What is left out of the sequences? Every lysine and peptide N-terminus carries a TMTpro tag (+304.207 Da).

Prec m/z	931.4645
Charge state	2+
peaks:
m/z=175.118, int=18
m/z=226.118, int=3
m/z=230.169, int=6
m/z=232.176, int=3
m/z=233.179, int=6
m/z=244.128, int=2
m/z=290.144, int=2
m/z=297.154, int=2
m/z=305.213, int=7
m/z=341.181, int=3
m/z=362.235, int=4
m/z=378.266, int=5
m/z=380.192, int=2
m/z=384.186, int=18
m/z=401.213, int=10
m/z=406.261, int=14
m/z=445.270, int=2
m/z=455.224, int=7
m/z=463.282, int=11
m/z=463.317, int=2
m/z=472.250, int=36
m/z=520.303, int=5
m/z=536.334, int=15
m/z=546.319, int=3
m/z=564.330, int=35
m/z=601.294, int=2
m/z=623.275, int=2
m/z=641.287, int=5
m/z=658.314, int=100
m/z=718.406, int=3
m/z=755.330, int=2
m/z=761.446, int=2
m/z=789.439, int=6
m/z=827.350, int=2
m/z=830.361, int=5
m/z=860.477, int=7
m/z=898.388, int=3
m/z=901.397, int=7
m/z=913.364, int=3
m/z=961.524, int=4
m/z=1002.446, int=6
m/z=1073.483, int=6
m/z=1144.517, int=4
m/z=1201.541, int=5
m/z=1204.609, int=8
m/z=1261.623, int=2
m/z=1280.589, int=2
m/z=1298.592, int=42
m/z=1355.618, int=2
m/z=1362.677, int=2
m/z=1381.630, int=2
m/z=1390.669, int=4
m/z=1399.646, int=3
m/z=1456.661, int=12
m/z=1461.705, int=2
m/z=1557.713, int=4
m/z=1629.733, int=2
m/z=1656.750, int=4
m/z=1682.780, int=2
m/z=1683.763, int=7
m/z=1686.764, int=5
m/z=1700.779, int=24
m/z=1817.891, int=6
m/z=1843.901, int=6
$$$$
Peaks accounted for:
658.314 → y6
1298.592 → y14
472.250 → y4
564.330 → b3
175.118 → y1
384.186 → y3-NH3
536.334 → a3
406.261 → b1
1456.661 → y16
463.282 → b2
401.213 → y3
1204.609 → b11
455.224 → y4-NH3
901.397 → y9
305.213 → intact tag
860.477 → b7
1002.446 → y10
789.439 → b6
1073.483 → y11
378.266 → a1
641.287 → y6-NH3
1201.541 → y13
830.361 → y8
961.524 → b8
1390.669 → b13
1144.517 → y12
1399.646 → y15
546.319 → b3-H2O
718.406 → b5
226.118 → internal PGA
755.330 → y7-H2O
1280.589 → y14-H2O
761.446 → a6
1362.677 → a13
1261.623 → b12
601.294 → y5
244.128 → internal AAT
445.270 → b2-H2O
1381.630 → y15-H2O
1461.705 → b14
297.154 → internal PGAA
Best match: TGTPGAATAGDGEAPER (high)
Mods: only the fixed ones; Monoisotopic mass: 1860.9138 Da; Explained intensity: 81%; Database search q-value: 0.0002; Protein match: Ras-related protein Rab-37 (Rab37, Q9JKM7); Position in protein: 2-18; Neutral mass: 1860.914 Da; Order taken from the database: G10-D11, P15-E16

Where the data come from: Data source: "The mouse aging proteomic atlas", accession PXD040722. Sample origin: Mus musculus. Conditions of this sample: strain: C57BL/6J; genotype: wild type; mixed in run: ages 6, 15, 24 and 30 months. For digestion, trypsin was used. Mass spectrometer: Orbitrap Fusion Lumos.